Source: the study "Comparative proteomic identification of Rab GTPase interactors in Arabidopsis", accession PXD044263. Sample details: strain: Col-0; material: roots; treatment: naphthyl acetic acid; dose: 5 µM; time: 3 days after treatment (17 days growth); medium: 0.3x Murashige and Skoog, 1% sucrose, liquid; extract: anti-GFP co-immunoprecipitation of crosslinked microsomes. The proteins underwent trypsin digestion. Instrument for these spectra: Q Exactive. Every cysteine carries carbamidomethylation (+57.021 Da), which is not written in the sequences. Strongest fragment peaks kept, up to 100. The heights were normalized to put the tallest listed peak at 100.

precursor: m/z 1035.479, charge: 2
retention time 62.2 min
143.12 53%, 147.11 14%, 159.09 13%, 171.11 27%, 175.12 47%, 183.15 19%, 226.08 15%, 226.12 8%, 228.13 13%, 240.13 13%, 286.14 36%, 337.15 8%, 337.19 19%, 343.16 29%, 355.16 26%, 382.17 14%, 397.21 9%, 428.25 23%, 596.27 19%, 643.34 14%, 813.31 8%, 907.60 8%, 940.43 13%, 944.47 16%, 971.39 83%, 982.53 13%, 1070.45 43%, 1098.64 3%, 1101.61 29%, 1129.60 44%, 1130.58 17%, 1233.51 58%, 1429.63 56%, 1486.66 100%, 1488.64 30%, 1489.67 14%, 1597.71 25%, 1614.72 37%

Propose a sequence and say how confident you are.
1. GLDGIQGPVYVGTGCCFNR | very strong

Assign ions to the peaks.
ion	m/z
a2+	143.12
b2+	171.11
y1+	175.12
b3+	286.14
b4+	343.16
y4+	596.27
y6+	813.31
y8+	971.39
y9+	1070.45
y10+	1233.51
y12+	1429.63
y13+	1486.66
y14-NH3+	1597.71
y14+	1614.72

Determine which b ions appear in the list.
b2, b3 and b4.

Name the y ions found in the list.
y1, y4, y6, y8, y9, y10, y12, y13 and y14.

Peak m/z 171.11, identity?
m/z 171.11, ion b2+, the first 2 residues (GL), charge 1+.